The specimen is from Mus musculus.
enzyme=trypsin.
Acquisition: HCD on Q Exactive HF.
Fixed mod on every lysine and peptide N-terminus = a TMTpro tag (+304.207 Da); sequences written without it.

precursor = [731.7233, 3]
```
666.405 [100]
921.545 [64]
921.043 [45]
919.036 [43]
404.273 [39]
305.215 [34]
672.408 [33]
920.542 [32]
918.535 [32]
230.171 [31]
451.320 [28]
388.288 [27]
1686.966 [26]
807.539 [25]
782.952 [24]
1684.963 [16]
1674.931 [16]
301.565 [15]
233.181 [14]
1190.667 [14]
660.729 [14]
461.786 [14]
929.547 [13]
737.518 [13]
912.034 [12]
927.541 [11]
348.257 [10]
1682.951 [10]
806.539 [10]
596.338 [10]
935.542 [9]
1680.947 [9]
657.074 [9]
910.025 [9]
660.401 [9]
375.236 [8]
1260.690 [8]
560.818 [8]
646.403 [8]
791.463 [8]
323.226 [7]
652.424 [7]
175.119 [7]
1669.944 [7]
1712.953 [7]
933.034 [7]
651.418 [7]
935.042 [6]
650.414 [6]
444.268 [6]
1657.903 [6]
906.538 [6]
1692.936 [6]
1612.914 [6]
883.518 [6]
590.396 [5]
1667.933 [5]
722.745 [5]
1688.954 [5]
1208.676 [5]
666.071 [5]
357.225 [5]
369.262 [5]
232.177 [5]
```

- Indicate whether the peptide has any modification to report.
  Yes. What should be reported: phosphorylation on S2 and phosphorylation on S4.

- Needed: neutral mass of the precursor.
  A neutral mass of 2192.148 Da follows from (m/z − 1.00728) × 3.

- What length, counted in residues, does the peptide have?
  Peptide length = 10 residues.

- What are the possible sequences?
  {"KS(+79.97)AS(+79.97)EDSIRK": "99%"}

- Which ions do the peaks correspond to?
  305.215 (tag ion) | 369.262 (b1^2) | 404.273 (y4^2) | 451.320 (y1) | 461.786 (y5^2) | 560.818 (y7-98^2) | 590.396 (y2-17) | 596.338 (y8-98^2) | 737.518 (b1) | 806.539 (b2-98) | 807.539 (y4)

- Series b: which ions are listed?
  b1.

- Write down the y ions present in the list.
  y1, y4 and y5.

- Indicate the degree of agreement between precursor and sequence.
  Error +2.5 ppm vs. calculated m/z 731.7214.

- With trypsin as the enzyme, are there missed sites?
  2 found, after K1 and R9.